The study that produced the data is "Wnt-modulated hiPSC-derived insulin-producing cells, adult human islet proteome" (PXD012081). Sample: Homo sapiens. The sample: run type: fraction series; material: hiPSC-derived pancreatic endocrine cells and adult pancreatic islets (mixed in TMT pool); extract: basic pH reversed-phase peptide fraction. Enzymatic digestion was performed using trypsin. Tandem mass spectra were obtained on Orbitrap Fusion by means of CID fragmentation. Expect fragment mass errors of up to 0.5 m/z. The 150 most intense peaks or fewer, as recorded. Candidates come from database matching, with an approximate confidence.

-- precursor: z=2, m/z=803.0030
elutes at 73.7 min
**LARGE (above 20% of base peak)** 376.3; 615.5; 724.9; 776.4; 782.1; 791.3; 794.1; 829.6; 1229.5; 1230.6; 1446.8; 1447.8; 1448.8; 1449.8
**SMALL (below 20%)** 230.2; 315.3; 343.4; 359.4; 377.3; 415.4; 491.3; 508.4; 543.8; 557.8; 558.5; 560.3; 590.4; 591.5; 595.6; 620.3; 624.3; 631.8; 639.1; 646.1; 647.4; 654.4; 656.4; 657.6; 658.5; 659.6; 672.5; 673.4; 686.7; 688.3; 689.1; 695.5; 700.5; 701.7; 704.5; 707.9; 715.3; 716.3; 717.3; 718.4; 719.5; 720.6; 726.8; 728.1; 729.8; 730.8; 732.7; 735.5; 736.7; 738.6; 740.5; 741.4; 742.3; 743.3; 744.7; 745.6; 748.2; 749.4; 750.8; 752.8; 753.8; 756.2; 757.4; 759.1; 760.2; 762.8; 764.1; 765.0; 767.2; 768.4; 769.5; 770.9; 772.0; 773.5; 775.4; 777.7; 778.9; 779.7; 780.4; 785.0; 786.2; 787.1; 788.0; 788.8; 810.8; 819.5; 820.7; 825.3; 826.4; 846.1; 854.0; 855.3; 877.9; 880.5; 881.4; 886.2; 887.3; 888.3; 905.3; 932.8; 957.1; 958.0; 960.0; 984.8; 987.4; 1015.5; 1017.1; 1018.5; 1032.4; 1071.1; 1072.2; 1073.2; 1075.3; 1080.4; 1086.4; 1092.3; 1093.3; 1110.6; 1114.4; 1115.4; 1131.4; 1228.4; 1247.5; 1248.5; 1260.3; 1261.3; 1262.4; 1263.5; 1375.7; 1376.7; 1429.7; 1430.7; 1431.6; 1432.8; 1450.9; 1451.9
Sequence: [TMT6plex]-IK[TMT6plex]EWVDK[TMT6plex]
Conf.: 99%
Modifications: a TMT 6/10/11-plex tag on the N-terminus, a TMT 6/10/11-plex tag on K2 and a TMT 6/10/11-plex tag on K7
Monoisotopic mass: 1603.9906 Da
Error: +0.5 ppm
Backbone bonds with an ion: 6 of 6
Protein's organism: Homo sapiens
Assigned peaks: 343.4 (b1+), 376.3 (y1+), 377.3 (y1+ isotope), 491.3 (y2+), 590.4 (y3+), 591.5 (y3+ isotope), 615.5 (b6++), 631.8 (y6++), 672.5 (a2+), 700.5 (b2+), 776.4 (y4+), 794.1 (prec-H2O++), 829.6 (b3+), 887.3 (y5-H2O+), 905.3 (y5+), 1015.5 (b4+), 1114.4 (b5+), 1115.4 (b5+ isotope), 1229.5 (b6+), 1230.6 (b6+ isotope), 1262.4 (y6+), 1263.5 (y6+ isotope)